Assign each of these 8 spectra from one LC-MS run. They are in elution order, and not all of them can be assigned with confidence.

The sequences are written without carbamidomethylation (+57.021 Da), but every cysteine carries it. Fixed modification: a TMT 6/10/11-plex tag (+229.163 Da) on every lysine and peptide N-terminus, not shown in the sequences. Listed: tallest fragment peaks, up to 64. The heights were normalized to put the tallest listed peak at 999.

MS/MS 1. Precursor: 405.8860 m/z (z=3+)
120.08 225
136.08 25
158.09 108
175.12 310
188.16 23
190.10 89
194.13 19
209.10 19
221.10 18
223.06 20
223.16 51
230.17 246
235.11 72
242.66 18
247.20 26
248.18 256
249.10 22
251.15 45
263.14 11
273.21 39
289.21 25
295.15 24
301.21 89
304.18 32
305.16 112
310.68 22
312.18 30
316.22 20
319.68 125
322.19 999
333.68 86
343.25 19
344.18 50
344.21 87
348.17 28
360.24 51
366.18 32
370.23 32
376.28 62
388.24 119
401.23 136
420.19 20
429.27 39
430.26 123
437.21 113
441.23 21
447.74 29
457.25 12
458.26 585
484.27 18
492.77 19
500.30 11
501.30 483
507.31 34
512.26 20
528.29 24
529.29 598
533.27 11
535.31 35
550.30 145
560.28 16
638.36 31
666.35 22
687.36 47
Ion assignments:
* 175.12 = y1 +R
* 322.19 = y2 +F
* 437.21 = y3 +D
* 550.30 = y4 +L
* 687.36 = y5 +H
* 344.18 = y5++
* 344.21 = b1 +N
* 401.23 = b2 +G
* 458.26 = b3 +G
* 529.29 = b4 +A
* 666.35 = b5 +H
* 333.68 = b5++
* 447.74 = b7++ +LD
* 158.09 = y1-NH3
* 304.18 = y2-H2O
* 305.16 = y2-NH3
* 420.19 = y3-NH3
* 533.27 = y4-NH3
* 441.23 = b3-NH3
* 512.26 = b4-NH3
* 316.22 = a1
* 430.26 = a3
* 501.30 = a4
* 638.36 = a5
* 209.10 = internal AH
* 223.16 = internal HL-CO
* 251.15 = internal HL
* 366.18 = internal HLD
* 120.08 = imm. F
* 230.17 = tag ion
Peptide matches:
1) NGGAHLDFR | very high, 99%

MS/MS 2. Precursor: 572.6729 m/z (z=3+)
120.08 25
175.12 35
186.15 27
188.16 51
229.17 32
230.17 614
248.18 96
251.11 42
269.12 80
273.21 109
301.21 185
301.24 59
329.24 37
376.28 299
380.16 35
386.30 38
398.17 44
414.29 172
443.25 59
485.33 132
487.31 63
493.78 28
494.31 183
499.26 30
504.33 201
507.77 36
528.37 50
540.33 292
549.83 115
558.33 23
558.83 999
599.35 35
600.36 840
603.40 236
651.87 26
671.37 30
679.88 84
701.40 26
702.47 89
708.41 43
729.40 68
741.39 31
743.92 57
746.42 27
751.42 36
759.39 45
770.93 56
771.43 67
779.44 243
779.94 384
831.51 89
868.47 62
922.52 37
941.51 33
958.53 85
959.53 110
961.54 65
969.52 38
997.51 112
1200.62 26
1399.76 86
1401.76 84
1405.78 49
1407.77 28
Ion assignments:
* 376.28 = y1 +K
* 504.33 = y2 +Q
* 603.40 = y3 +V
* 702.47 = y4 +V
* 831.51 = y5 +E
* 494.31 = y6++ +R
* 558.83 = y7++ +E
* 651.87 = y9++ +AD
* 708.41 = y10++ +L
* 301.21 = b1 +A
* 414.29 = b2 +L
* 485.33 = b3 +A
* 600.36 = b4 +D
* 729.40 = b5 +E
* 443.25 = b6++ +R
* 507.77 = b7++ +E
* 487.31 = y2-NH3
* 549.83 = y7-H2O++
* 868.47 = b6-NH3
* 997.51 = b7-NH3
* 499.26 = b7-NH3++
* 273.21 = a1
* 386.30 = a2
* 701.40 = a5
* 230.17 = tag ion
Peptide matches:
1) ALADEREVVQK | very high, 99%

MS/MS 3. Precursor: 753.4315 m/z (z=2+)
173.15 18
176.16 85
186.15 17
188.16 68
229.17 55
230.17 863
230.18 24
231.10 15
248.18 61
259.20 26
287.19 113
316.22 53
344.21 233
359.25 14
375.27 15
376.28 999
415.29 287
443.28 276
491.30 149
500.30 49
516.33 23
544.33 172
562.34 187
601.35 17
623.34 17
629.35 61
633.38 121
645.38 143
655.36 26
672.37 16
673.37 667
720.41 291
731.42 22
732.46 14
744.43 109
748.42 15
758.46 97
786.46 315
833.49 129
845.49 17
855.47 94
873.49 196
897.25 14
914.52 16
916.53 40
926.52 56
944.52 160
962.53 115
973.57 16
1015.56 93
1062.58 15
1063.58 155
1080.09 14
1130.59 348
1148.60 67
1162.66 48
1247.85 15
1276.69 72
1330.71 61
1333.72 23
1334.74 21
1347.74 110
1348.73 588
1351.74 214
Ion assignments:
* 376.28 = y1 +K
* 491.30 = y2 +D
* 562.34 = y3 +A
* 633.38 = y4 +A
* 720.41 = y5 +S
* 833.49 = y6 +I
* 962.53 = y7 +E
* 1063.58 = y8 +T
* 1162.66 = y9 +V
* 287.19 = b1 +G
* 344.21 = b2 +G
* 443.28 = b3 +V
* 544.33 = b4 +T
* 673.37 = b5 +E
* 786.46 = b6 +I
* 873.49 = b7 +S
* 944.52 = b8 +A
* 1015.56 = b9 +A
* 1130.59 = b10 +D
* 359.25 = y1-NH3
* 655.36 = b5-H2O
* 855.47 = b7-H2O
* 926.52 = b8-H2O
* 259.20 = a1
* 316.22 = a2
* 415.29 = a3
* 516.33 = a4
* 645.38 = a5
* 758.46 = a6
* 845.49 = a7
* 916.53 = a8
* 744.43 = precursor-H2O++
* 231.10 = internal TE
* 230.17 = tag ion
Peptide matches:
1) GGVTEISAADK | very high, 99%

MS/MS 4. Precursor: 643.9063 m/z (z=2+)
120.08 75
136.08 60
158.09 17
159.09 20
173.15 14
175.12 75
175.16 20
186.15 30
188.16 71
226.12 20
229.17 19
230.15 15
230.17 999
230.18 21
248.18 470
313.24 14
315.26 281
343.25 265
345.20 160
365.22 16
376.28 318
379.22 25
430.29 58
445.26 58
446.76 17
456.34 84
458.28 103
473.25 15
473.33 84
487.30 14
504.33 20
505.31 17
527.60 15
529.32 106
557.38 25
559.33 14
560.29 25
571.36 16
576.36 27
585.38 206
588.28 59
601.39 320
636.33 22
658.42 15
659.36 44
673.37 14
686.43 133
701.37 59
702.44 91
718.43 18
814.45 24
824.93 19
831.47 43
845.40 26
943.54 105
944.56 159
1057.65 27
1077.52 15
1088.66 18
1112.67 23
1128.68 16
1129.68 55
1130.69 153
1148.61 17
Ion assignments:
* 376.28 = y1 +K
* 504.33 = y2 +Q
* 601.39 = y3 +P
* 702.44 = y4 +T
* 831.47 = y5 +E
* 944.56 = y6 +L
* 343.25 = b1 +I
* 456.34 = b2 +L
* 585.38 = b3 +E
* 686.43 = b4 +T
* 487.30 = y2-NH3
* 814.45 = y5-NH3
* 315.26 = a1
* 557.38 = a3
* 230.17 = tag ion
Peptide matches:
1) ILETPQK | very high, 99%

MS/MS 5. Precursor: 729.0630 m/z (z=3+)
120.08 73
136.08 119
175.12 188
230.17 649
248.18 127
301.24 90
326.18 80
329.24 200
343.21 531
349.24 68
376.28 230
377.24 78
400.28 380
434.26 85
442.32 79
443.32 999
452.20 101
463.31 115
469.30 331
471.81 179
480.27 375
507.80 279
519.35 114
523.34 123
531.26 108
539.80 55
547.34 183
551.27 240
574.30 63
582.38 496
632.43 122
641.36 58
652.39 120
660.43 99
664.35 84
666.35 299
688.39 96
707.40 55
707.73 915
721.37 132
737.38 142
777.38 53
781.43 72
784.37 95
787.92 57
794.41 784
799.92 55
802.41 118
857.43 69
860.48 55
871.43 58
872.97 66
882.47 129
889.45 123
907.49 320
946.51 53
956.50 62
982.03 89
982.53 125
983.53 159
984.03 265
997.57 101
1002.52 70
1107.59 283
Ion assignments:
* 376.28 = y1 +K
* 523.34 = y2 +F
* 652.39 = y3 +E
* 781.43 = y4 +E
* 882.47 = y5 +T
* 1107.59 = y7 +PQ
* 377.24 = b1 +F
* 434.26 = b2 +G
* 547.34 = b3 +I
* 660.43 = b4 +I
* 539.80 = b7++ +M(+15.99)RD
* 349.24 = a1
* 519.35 = a3
* 632.43 = a4
* 707.73 = precursor-CH4SO+++
* 120.08 = imm. F
* 230.17 = tag ion
Peptide matches:
1) FGIIM(+15.99)RDPQTEEFK | high, 90%

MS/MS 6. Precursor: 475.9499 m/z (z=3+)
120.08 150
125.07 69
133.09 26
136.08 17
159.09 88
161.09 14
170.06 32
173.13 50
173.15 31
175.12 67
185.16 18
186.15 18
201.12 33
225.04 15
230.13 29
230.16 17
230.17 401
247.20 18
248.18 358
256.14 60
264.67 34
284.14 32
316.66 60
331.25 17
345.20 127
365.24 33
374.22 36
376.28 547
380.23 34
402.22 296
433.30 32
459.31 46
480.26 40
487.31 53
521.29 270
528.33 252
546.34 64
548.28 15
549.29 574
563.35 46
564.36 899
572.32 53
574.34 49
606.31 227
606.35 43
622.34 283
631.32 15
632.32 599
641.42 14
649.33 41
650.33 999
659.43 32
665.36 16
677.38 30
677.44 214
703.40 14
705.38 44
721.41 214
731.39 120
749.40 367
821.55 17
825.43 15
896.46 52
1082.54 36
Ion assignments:
* 564.36 = y3 +SKT
* 677.44 = y4 +I
* 345.20 = b1 +D
* 402.22 = b2 +G
* 549.29 = b3 +F
* 650.33 = b4 +T
* 749.40 = b5 +V
* 459.31 = y2-H2O
* 230.16 = y2-H2O++
* 546.34 = y3-H2O
* 659.43 = y4-H2O
* 632.32 = b4-H2O
* 731.39 = b5-H2O
* 374.22 = a2
* 521.29 = a3
* 622.34 = a4
* 721.41 = a5
* 173.13 = internal TV-CO
* 201.12 = internal TV
* 120.08 = imm. F
* 230.17 = tag ion
Peptide matches:
1) DGFTVISKT | low, 50%
2) DGTFVISKT | very low, 25%
These differ by one swap of neighbours.

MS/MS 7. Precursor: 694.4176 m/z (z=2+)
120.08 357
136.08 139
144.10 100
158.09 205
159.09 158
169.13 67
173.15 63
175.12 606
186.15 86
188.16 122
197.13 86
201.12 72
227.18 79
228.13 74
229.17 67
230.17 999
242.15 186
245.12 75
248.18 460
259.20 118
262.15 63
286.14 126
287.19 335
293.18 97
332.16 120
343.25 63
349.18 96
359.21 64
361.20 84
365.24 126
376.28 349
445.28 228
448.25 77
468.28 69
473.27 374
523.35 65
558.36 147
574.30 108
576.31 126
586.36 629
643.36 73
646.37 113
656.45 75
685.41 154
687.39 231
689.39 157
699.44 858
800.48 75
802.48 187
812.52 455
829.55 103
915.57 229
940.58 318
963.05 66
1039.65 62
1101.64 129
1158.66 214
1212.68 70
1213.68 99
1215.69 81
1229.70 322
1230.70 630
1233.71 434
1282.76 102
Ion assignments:
* 175.12 = y1 +R
* 262.15 = y2 +S
* 349.18 = y3 +S
* 448.25 = y4 +V
* 576.31 = y5 +Q
* 689.39 = y6 +L
* 802.48 = y7 +L
* 915.57 = y8 +L
* 1101.64 = y9 +W
* 287.19 = b1 +G
* 473.27 = b2 +W
* 586.36 = b3 +L
* 699.44 = b4 +L
* 812.52 = b5 +L
* 940.58 = b6 +Q
* 1039.65 = b7 +V
* 158.09 = y1-NH3
* 245.12 = y2-NH3
* 332.16 = y3-NH3
* 259.20 = a1
* 445.28 = a2
* 558.36 = a3
* 685.41 = precursor-H2O++
* 227.18 = internal LL
* 228.13 = internal QV
* 242.15 = internal LQ
* 159.09 = imm. W
* 230.17 = tag ion
Peptide matches:
1) GWLLLQVSSR | very high, 99%

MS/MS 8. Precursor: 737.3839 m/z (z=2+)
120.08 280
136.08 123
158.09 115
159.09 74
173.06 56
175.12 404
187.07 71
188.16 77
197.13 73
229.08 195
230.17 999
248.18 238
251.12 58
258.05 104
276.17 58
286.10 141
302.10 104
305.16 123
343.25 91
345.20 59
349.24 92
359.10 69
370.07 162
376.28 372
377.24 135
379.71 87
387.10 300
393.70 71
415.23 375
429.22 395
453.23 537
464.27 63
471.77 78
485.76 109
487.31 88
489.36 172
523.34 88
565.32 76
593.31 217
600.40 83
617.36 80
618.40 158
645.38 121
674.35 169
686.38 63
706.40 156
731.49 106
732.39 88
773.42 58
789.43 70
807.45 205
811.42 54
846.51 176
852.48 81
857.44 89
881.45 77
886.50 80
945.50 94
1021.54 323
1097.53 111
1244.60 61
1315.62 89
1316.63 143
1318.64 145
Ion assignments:
* 175.12 = y1 +R
* 453.23 = y3 +MF
* 881.45 = y7
* 1097.53 = y9 +SE
* 377.24 = b1 +F
* 464.27 = b2 +S
* 593.31 = b3 +E
* 706.40 = b4 +L
* 807.45 = b5 +T
* 1021.54 = b7 +VD
* 158.09 = y1-NH3
* 305.16 = y2-NH3
* 789.43 = b5-H2O
* 349.24 = a1
* 565.32 = a3
* 120.08 = imm. F
* 230.17 = tag ion
Peptide matches:
1) FSELTVDMFR | very high, 99%

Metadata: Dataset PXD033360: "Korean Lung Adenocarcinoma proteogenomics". The analysed material came from Homo sapiens. Protease: trypsin. MS instrument: Q Exactive | fragmentation: HCD.